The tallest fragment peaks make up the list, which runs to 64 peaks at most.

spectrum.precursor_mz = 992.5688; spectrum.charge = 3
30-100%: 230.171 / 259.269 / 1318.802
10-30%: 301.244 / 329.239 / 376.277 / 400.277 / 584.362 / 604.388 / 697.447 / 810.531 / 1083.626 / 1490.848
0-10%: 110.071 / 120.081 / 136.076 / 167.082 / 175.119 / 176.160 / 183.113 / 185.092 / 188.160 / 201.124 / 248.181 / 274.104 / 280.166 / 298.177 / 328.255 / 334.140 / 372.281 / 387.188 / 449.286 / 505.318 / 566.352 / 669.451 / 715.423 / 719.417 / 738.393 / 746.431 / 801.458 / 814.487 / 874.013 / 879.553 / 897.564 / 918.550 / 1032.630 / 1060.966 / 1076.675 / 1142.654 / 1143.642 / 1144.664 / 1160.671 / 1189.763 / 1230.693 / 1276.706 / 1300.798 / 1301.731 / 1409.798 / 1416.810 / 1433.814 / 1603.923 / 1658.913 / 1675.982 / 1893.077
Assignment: [TMT6plex]-VAPSILSADFAALGN[Deamidated]EIK[TMT6plex]DVEK[TMT6plex] (0.99)
Modifications: a TMT 6/10/11-plex tag on the N-terminus, deamidation on N15, a TMT 6/10/11-plex tag on K18 and a TMT 6/10/11-plex tag on K22; Precursor mass error: +0.3 ppm; Share of listed intensity explained: 67%; Protein match: Ribulose-phosphate 3-epimerase (rpe, O34557); Protein positions: 4-25; Stretches of unproven order: P3-S4, A8-D9, G14-N15
Peak labels: {"120.081": "imm. F", "167.082": "int PS-H2O", "183.113": "int SI-H2O", "185.092": "int PS", "201.124": "int SI", "230.171": "tag ion", "274.104": "int SAD", "280.166": "int PSI-H2O", "298.177": "int PSI", "301.244": "a1", "329.239": "b1", "334.140": "int ADF", "372.281": "a2", "376.277": "y1", "387.188": "int LSAD", "400.277": "b2", "505.318": "y2", "566.352": "b4-H2O", "584.362": "b4", "604.388": "y3", "669.451": "a5", "697.447": "b5", "715.423": "int N[Deamidated]EIK[TMT6plex]", "719.417": "y4", "810.531": "b6", "879.553": "b7-H2O", "897.564": "b7", "1076.675": "y5", "1083.626": "b9", "1189.763": "y6", "1230.693": "b10", "1300.798": "y7-H2O", "1301.731": "b11", "1318.802": "y7", "1416.810": "y8-NH3", "1490.848": "y9", "1603.923": "y10", "1893.077": "y13"}

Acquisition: Sample organism: Bacillus subtilis PY79. Recorded for this sample: strain: PY79; material: mature spores; extract: high pH reversed-phase peptide fraction; fraction: 4. The proteins were cleaved with trypsin. Source instrument: Orbitrap Fusion.